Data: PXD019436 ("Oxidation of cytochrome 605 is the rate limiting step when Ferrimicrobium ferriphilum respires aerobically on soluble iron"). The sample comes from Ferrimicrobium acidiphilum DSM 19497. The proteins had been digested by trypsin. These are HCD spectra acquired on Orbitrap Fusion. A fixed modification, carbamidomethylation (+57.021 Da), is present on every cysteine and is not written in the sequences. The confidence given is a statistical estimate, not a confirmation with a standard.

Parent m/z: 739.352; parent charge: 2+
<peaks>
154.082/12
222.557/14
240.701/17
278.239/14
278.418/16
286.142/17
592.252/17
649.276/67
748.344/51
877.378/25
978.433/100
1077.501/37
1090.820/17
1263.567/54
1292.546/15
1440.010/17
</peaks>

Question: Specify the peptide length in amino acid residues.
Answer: Residues: 13.

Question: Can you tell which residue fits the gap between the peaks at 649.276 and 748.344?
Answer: The match is valine (V): gap 99.068, residue mass 99.068.

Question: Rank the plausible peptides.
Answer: LTGEVTEVGCEQR (0.99)

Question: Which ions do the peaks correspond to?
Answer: GEV internal at 286.142, y4 at 592.252, y5 at 649.276, y6 at 748.344, y7 at 877.378, y8 at 978.433, y9 at 1077.501, y11 at 1263.567

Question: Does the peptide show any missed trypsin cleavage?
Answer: Zero missed sites.